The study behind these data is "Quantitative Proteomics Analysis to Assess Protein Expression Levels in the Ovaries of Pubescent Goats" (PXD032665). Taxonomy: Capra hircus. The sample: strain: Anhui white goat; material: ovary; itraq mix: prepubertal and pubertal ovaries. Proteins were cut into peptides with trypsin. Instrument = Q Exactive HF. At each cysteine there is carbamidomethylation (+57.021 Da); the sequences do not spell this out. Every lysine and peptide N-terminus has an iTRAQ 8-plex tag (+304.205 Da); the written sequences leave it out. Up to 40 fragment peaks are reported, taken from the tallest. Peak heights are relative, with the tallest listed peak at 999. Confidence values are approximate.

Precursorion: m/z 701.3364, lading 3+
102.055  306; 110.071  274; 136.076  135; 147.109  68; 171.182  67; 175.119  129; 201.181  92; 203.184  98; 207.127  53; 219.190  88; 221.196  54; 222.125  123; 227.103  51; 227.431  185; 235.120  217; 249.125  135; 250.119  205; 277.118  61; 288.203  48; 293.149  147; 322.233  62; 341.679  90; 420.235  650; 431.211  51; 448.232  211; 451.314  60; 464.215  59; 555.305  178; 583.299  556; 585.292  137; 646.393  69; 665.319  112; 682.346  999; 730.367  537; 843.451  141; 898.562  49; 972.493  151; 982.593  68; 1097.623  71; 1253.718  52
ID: DYFLEFEGDPHCLR
Confidence: high, 99%
Modifications: only the fixed ones
Chemical formula: C88[13C]7H136N23[15N]O28S
Matched intensity: 75%
Cleavages seen: 10 of 13
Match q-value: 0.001
Measured neutral mass: 2100.987 Da
Order not shown by the fragments: F6-D9
Ion assignments:
682.346 → y5
420.235 → b1
583.299 → b2
730.367 → b3
102.055 → imm(E)
110.071 → imm(H)
235.120 → int. PH
448.232 → y3
555.305 → a2
972.493 → b5
293.149 → y4++
843.451 → b4
585.292 → y4
136.076 → imm(Y)
175.119 → y1
665.319 → y5-NH3
341.679 → y5++
277.118 → int. EF
431.211 → y3-NH3
288.203 → y2